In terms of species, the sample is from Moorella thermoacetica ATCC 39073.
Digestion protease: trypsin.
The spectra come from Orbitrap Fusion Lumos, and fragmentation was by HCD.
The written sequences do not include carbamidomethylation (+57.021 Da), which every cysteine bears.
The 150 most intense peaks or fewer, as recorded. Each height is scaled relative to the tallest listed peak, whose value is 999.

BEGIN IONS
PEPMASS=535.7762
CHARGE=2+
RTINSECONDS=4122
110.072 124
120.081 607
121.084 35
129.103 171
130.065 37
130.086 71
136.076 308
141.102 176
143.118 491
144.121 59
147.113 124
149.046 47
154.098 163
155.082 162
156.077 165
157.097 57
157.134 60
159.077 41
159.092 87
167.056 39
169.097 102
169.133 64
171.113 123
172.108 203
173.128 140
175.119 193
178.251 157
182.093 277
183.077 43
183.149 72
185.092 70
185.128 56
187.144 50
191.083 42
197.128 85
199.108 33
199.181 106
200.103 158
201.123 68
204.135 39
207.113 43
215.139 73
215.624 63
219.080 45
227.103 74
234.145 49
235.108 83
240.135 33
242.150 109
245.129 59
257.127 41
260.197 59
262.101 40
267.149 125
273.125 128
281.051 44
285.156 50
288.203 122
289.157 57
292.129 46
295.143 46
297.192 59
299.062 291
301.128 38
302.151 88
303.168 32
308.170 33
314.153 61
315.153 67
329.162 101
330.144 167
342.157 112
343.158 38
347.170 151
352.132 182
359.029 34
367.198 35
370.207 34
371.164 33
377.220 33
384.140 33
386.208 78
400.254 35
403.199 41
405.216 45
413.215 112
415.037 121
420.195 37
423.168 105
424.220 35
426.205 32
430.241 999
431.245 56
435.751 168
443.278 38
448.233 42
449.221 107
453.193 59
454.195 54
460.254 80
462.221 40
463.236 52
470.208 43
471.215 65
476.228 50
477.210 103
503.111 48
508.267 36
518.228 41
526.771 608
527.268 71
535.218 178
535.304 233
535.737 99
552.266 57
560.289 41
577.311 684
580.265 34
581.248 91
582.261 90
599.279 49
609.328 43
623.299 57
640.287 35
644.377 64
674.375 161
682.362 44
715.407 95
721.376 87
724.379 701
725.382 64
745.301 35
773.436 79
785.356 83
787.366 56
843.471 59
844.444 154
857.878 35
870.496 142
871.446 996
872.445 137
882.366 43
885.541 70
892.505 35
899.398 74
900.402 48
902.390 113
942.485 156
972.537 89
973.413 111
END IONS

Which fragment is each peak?
y1 at 175.12, y4 at 430.24, y4^2 at 215.62, y5 at 577.31, y5^2 at 289.16, y6 at 724.38, y7 at 871.45, y8 at 942.49, b2 at 200.10, b3 at 347.17, y4-17 at 413.22, y4-17^2 at 207.11, y8-17^2 at 463.24, b2-18 at 182.09, b2-17 at 183.08, b3-18 at 329.16, b3-17 at 330.14, b4-18 at 476.23, b4-17 at 477.21, b5-18 at 623.30, a2 at 172.11, precursor-18^2 at 526.77, int PA-28 at 141.10, int AS at 159.08, int PA at 169.10, int FP at 245.13, int FF-28 at 267.15, int FF at 295.14, int FPAS at 403.20, Imm-F at 120.08, Imm-F iso1 at 121.08, y4 iso1 at 431.25, precursor-18^2 iso1 at 527.27, y6 iso1 at 725.38, y7 iso1 at 872.45

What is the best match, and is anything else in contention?
QAFFFPASR
Chance of being right: 99%
Runners-up: nothing close

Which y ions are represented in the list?
y1, y4, y5, y6, y7 and y8.

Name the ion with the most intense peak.
Identity of m/z 430.241: y4 - the last 4 residues (PASR), charge 1+.

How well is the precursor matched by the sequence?
Compared with the calculated m/z (535.7745), the error amounts to +3.1 ppm.